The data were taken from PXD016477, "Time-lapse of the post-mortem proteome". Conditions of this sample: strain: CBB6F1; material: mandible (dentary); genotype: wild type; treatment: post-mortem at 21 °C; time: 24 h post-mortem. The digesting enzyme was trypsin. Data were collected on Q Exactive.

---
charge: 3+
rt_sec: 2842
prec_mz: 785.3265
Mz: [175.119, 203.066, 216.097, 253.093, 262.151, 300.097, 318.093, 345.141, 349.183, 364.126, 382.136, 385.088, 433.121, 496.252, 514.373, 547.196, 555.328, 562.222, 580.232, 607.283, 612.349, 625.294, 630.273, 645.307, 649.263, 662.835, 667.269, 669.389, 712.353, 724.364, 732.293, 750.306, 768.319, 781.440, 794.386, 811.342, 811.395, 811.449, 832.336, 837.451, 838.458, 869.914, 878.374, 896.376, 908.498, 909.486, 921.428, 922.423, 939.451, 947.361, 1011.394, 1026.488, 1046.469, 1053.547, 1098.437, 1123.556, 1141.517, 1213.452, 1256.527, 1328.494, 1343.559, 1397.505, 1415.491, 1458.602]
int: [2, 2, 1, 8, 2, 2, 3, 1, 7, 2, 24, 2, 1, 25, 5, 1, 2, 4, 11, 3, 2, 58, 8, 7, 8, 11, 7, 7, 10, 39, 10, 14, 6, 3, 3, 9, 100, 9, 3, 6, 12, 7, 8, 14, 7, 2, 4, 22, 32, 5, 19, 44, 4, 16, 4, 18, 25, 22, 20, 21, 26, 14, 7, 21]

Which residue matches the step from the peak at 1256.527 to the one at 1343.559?
The gap amounts to 87.032; the matching residue is serine (S) at residue mass 87.032.

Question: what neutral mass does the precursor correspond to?
The m/z less the proton mass (1.00728), all multiplied by 3, is 2352.958 Da.

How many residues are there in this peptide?
Its length is 21 residues.

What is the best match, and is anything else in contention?
  DHEPTSTQDSDDSQSVEFSSR (near certain)

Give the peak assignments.
811.395 is y7, 625.294 is y5, 1026.488 is y9, 724.364 is y6, 939.451 is y8, 1343.559 is y12, 496.252 is y4, 1141.517 is y10, 382.136 is b3, 922.423 is y8-NH3, 1213.452 is b11, 1328.494 is b12, 1458.602 is y13, 1256.527 is y11, 1011.394 is b9, 1397.505 is b13-H2O, 896.376 is b8, 750.306 is b7-H2O, 580.232 is b5, 878.374 is b8-H2O, 630.273 is int(PTSTQD), 253.093 is b2, 649.263 is b6-H2O, 667.269 is b6, 349.183 is y3, 768.319 is b7, 1098.437 is b10, 562.222 is b5-H2O, 607.283 is y5-H2O, 318.093 is int(DSD), 262.151 is y2, 364.126 is b3-H2O, 203.066 is int(DS), 175.119 is y1, 216.097 is int(SQ), 345.141 is int(TQD), 433.121 is int(DSDD)